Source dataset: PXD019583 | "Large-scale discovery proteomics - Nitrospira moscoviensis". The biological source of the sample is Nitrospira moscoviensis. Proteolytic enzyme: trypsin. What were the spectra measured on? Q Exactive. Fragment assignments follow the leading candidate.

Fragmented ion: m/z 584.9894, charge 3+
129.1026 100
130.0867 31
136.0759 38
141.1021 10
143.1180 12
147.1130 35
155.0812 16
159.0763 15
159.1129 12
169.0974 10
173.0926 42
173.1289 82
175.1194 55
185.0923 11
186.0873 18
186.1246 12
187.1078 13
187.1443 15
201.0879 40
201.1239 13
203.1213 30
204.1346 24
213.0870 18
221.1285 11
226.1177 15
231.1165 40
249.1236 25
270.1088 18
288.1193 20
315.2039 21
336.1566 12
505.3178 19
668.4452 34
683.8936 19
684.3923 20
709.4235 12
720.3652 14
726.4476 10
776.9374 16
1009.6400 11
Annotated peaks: y1 +R at 175.12, y9 at 1009.64, y9++ at 505.32, y12++ +GYH at 683.89, y14++ +SV at 776.94, b2 +AE at 201.09, b3 +S at 288.12, b3-H2O at 270.11, a2 at 173.09, immonium Y at 136.08, y12++ iso1 at 684.39
Hits:
  AESVGYHPQVILAGRR: 90%
Mods: none | Formula: C77H125N25O22 | Error: +1.9 ppm | Backbone bonds with an ion: 5 of 15 | Taxon: Nitrospira moscoviensis